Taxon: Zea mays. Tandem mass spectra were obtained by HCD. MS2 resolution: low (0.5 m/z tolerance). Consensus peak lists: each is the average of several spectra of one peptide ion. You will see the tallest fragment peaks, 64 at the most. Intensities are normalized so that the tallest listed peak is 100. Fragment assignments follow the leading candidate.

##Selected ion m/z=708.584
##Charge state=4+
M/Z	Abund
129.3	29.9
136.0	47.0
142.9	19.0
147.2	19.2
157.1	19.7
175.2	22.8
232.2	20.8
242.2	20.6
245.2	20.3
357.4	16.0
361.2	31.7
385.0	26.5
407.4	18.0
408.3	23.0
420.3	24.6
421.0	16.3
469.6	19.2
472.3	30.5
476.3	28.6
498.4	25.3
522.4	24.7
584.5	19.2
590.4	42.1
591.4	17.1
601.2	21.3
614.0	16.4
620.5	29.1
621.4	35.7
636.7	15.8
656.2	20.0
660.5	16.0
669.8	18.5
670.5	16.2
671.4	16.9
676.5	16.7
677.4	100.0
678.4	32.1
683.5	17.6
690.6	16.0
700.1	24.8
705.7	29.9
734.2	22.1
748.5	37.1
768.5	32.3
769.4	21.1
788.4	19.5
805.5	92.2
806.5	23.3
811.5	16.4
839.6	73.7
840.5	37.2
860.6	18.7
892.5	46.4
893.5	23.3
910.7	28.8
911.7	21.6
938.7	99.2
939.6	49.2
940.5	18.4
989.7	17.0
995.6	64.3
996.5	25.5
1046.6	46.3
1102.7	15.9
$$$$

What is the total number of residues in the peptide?
The peptide has 30 residues.

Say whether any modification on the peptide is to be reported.
Yes, the peptide bears oxidation on M11.

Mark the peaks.
175.2	y1
232.2	y2
361.2	y3
476.3	y4
590.4	y5
677.4	y6
748.5	y7
805.5	y8
892.5	y9
683.5	y16^2
407.4	b3
522.4	b4
621.4	b5
768.5	b6
385.0	b6^2
839.6	b7
420.3	b7^2
938.7	b8
995.6	b9
498.4	b9^2
620.5	b11^2
705.7	b13^2
734.2	b14^2
129.3	a1
811.5	a7
910.7	a8 or y21-NH3^2
591.4	y5 iso1
678.4	y6 iso1
806.5	y8 iso1
840.5	b7 iso1
893.5	y9 iso1
939.6	b8 iso1
996.5	b9 iso1

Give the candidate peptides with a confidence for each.
RHLDVFAVGPM[Oxidation]VAGAGGGSGSSGASNDEGR
Assignment confidence: firm

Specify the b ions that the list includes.
b3, b4, b5, b6, b7, b8, b9, b11, b13 and b14.

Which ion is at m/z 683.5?
Identity of m/z 683.5: y16^2 - the last 16 residues (AGGGSGSSGASNDEGR), charge 2+.